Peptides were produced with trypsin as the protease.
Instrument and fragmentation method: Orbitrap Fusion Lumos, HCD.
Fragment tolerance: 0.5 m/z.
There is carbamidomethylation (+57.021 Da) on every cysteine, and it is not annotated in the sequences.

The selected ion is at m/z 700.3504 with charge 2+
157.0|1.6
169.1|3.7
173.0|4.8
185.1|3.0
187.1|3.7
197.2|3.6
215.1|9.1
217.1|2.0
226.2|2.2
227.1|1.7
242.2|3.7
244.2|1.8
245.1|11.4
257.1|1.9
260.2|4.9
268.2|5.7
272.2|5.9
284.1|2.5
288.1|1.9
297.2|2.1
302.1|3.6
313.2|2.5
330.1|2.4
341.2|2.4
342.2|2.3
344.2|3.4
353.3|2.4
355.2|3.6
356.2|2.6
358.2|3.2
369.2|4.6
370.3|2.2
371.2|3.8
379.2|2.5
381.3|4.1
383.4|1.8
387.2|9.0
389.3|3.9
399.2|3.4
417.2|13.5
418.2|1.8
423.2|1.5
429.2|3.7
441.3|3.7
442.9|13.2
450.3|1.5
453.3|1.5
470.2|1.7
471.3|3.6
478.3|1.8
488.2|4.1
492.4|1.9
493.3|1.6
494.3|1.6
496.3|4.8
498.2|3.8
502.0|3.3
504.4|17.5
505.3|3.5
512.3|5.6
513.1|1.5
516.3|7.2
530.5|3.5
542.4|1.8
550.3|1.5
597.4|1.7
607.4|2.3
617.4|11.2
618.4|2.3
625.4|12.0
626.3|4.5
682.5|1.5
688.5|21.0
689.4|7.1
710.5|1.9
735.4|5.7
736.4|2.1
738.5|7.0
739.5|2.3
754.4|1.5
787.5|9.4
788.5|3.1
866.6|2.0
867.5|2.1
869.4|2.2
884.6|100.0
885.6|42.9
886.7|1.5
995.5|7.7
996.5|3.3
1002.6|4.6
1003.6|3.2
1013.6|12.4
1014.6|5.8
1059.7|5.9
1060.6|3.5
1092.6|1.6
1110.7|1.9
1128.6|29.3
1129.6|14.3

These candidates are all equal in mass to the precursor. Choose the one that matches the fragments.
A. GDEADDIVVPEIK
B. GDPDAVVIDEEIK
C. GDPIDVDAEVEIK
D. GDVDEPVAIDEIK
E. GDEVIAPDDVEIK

D
Matched b and y ions per candidate: 6 for A, 4 for B, 10 for C, 15 for D and 7 for E.

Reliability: very high
Fragment matches:
173.0: b2
260.2: y2
272.2: b3
369.2: b4-H2O
387.2: b4
389.3: y3
442.9: y8++
488.2: a5
498.2: b5-H2O
504.4: y4
505.3: y4 isotope
516.3: b5
617.4: y5
618.4: y5 isotope
688.5: y6
689.4: y6 isotope
787.5: y7
788.5: y7 isotope
866.6: y8-H2O
884.6: y8
885.6: y8 isotope
995.5: y9-H2O
1013.6: y9
1014.6: y9 isotope
1128.6: y10
1129.6: y10 isotope